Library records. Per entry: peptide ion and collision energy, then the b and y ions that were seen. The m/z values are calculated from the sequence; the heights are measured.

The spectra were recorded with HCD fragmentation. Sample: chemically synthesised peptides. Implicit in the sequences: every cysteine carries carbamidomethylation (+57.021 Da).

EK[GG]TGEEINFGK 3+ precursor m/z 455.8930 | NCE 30
147.1128 0.150 [y1]
176.1050 0.020 [y3²⁺]
204.1343 0.520 [y2]
233.1264 0.020 [y4²⁺]
289.6685 0.040 [y5²⁺]
351.2027 0.540 [y3]
372.1878 0.160 [b2]
465.2456 1.000 [y4]
473.2354 0.070 [b3]
530.2569 0.040 [b4]
578.3297 0.540 [y5]
659.2995 0.100 [b5]
707.3723 0.300 [y6]
788.3421 0.210 [b6]
836.4149 0.050 [y7]
893.4363 0.040 [y8]
994.4840 0.020 [y9]

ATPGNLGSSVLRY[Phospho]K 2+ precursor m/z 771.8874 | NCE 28
173.0921 0.020 [b2]
608.8079 0.020 [y10²⁺]
659.3276 0.020 [y4]
685.8450 1.000 [y12²⁺]
736.3689 0.030 [y13²⁺]
845.4281 0.020 [y6]
932.4601 0.020 [y7]
989.4816 0.100 [y8]
1102.5657 0.020 [y9]
1216.6085 0.010 [y10]
1273.6300 0.020 [y11]
1370.6827 0.040 [y12]

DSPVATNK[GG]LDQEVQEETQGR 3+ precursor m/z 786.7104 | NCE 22
203.0663 0.133 [b2]
232.1404 0.167 [y2]
300.1190 0.133 [b3]
360.1990 0.100 [y3]
399.1874 0.300 [b4]
424.1989 0.133 [y7²⁺]
461.2467 0.233 [y4]
470.2245 0.267 [b5]
473.7331 0.167 [y8²⁺]
571.2722 0.100 [b6]
590.2892 0.300 [y5]
602.2836 0.067 [y10²⁺]
659.7971 0.067 [y11²⁺]
706.8362 0.333 [b12²⁺]
716.3392 0.100 [y12²⁺]
756.3704 0.267 [b13²⁺]
820.3997 0.100 [b14²⁺]
837.4081 0.133 [y13²⁺]
847.3904 1.000 [y7]
884.9210 0.100 [b15²⁺]
894.4296 0.300 [y14²⁺]
927.4531 0.100 [b8]
944.9534 0.666 [y15²⁺]
946.4589 0.333 [y8]
949.4423 0.067 [b16²⁺]
980.4720 0.967 [y16²⁺]
1030.0061 0.233 [y17²⁺]
1040.5371 0.067 [b9]
1075.5015 0.133 [y9]
1078.5326 0.400 [y18²⁺]
1155.5641 0.067 [b10]
1203.5601 0.067 [y10]
1318.5869 0.067 [y11]
1412.6652 0.067 [b12]
1511.7336 0.033 [b13]

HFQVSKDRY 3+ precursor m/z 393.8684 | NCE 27
182.0812 0.020 [y1]
207.1002 0.040 [b3²⁺]
285.1346 0.460 [b2]
291.1557 0.110 [y4²⁺]
300.1505 0.100 [b5²⁺]
334.6718 0.270 [y5²⁺]
338.1823 0.270 [y2]
384.2060 0.070 [y6²⁺]
413.1932 0.960 [b3]
421.7114 0.050 [b7²⁺]
448.2352 0.090 [y7²⁺]
453.2092 0.840 [y3]
499.7620 0.030 [b8²⁺]
512.2616 0.410 [b4]
521.7695 0.620 [y8²⁺]
581.3042 0.830 [y4]
599.2936 0.070 [b5]
668.3362 1.000 [y5]
767.4046 0.220 [y6]
895.4632 0.020 [y7]

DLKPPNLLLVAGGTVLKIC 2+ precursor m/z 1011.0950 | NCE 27
179.0485 0.050 [y1]
292.1326 0.040 [y2]
357.2133 0.060 [b3]
420.2275 0.110 [y3]
454.2660 0.040 [b4]
533.3116 0.050 [y4]
801.4849 0.020 [b16²⁺]
832.9920 1.000 [y16²⁺]
847.4706 0.070 [y8]
865.5323 0.060 [b17²⁺]
891.5298 0.030 [b8]
897.0395 0.090 [y17²⁺]
918.5077 0.080 [y9]
922.0744 0.330 [b18²⁺]
953.5815 0.170 [y18²⁺]
1017.5761 0.050 [y10]
1103.6823 0.060 [b10]
1130.6602 0.040 [y11]
1174.7194 0.040 [b11]
1243.7443 0.020 [y12]
1470.8712 0.030 [y14]
1488.8784 0.030 [b15]
1567.9241 0.030 [y15]
1601.9625 0.090 [b16]
1664.9768 0.260 [y16]

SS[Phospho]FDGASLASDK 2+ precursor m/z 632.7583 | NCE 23
147.1128 0.040 [y1]
255.0377 0.080 [b2]
262.1397 0.080 [y2]
349.1718 0.250 [y3]
402.1061 0.200 [b3]
420.2089 0.190 [y4]
505.7431 0.170 [y10²⁺]
517.1330 0.110 [b4]
533.2930 0.150 [y5]
620.3250 0.490 [y6]
691.3621 0.170 [y7]
748.3835 0.720 [y8]
863.4105 1.000 [y9]
1010.4789 0.200 [y10]

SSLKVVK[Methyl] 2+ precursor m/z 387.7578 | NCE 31
161.1284 0.470 [y1]
175.0713 0.270 [b2]
244.1838 0.080 [y4²⁺]
260.1969 0.470 [y2]
300.7258 0.320 [y5²⁺]
344.2418 0.550 [y6²⁺]
359.2653 0.740 [y3]
487.3603 1.000 [y4]
515.3188 0.120 [b5]
600.4443 0.640 [y5]
614.3872 0.040 [b6]
687.4763 0.110 [y6]

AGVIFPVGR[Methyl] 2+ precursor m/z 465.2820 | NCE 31
129.0659 0.020 [b2]
189.1346 0.050 [y1]
221.6423 0.150 [y4²⁺]
228.1343 0.480 [b3]
246.1561 0.020 [y2]
295.1765 0.060 [y5²⁺]
341.2183 0.080 [b4]
345.2245 0.030 [y3]
442.2773 1.000 [y4]
488.2867 0.010 [b5]
589.3456 1.000 [y5]
702.4297 0.450 [y6]
801.4981 0.010 [y7]
858.5196 0.010 [y8]

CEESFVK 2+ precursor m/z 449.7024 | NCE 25
147.1128 0.530 [y1]
246.1812 0.200 [y2]
290.0805 0.360 [b2]
393.2496 0.070 [y3]
419.1231 0.130 [b3]
480.2816 0.370 [y4]
506.1552 0.030 [b4]
609.3243 1.000 [y5]
653.2236 0.090 [b5]
738.3668 0.310 [y6]
752.2920 0.030 [b6]

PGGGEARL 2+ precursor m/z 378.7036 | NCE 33
132.1019 0.020 [y1]
155.0815 0.080 [b2]
212.1030 0.020 [b3]
359.2401 0.140 [y3]
488.2827 0.010 [y4]
545.3042 0.030 [y5]
602.3256 0.200 [y6]
659.3471 1.000 [y7]

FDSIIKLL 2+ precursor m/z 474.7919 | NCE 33
132.1019 0.320 [y1]
245.1860 0.190 [y2]
263.1026 1.000 [b2]
350.1347 0.310 [b3]
373.2809 0.760 [y3]
463.2187 0.140 [b4]
486.3650 0.520 [y4]
599.4490 0.080 [y5]
686.4811 0.380 [y6]
801.5081 0.250 [y7]

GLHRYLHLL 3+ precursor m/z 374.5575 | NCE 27
132.1019 0.280 [y1]
171.1128 0.070 [b2]
232.6400 0.030 [b4²⁺]
245.1860 0.190 [y2]
308.1717 0.040 [b3]
314.1717 0.020 [b5²⁺]
370.7137 0.100 [b6²⁺]
382.2449 0.050 [y3]
407.7503 0.080 [y6²⁺]
439.2432 1.000 [b7²⁺]
464.2728 0.040 [b4]
476.2798 0.730 [y7²⁺]
495.7852 0.110 [b8²⁺]
532.8218 0.030 [y8²⁺]
627.3362 0.060 [b5]
658.3923 0.020 [y5]
740.4202 0.520 [b6]
877.4791 0.100 [b7]